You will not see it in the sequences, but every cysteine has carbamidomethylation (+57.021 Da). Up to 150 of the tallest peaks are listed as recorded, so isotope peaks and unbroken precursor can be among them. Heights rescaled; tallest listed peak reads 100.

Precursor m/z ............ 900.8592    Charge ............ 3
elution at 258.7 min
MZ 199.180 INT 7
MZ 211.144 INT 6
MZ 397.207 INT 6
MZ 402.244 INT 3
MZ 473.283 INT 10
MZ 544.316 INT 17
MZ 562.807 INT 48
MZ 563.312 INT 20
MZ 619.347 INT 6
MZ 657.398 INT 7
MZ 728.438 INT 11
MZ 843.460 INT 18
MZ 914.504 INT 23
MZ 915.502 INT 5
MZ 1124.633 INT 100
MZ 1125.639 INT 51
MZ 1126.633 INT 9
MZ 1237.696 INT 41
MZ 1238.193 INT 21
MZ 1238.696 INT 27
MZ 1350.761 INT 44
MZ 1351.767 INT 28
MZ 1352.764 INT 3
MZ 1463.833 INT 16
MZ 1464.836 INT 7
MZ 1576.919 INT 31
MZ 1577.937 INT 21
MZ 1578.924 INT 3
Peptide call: ILPVITIAREEDILPLADALAAGGIR
ID confidence: high
Modified residues: none
Calculated monoisotopic mass: 2699.5586 Da
Error: -1.0 ppm
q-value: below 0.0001
Explained peaks: y12 at 1124.633, y12 isotope at 1125.639, b12 at 1350.761, y24²⁺ at 1237.696, b14 at 1576.919, b12 isotope at 1351.767, y24²⁺ 2nd isotope at 1238.696, y10 at 914.504, y24²⁺ isotope at 1238.193, y9 at 843.460, y6 at 544.316, b13 at 1463.833, y8 at 728.438, y5 at 473.283, y12 2nd isotope at 1126.633, b13 isotope at 1464.836, a2 at 199.180, y7 at 657.398, LP internal at 211.144, PLAD internal at 397.207, y10 isotope at 915.502, y4 at 402.244, b12 2nd isotope at 1352.764

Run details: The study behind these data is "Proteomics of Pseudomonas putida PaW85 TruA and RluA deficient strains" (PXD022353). Sample source (organism): Pseudomonas putida KT2440. Conditions of this sample: strain: PaW85 (KT2440 isogenic); material: whole cells; genotype: truA deletion; medium: M9 glucose + casamino acids; time: mid-log phase. The peptides result from digestion with trypsin. Mass spectrometer: LTQ Orbitrap XL.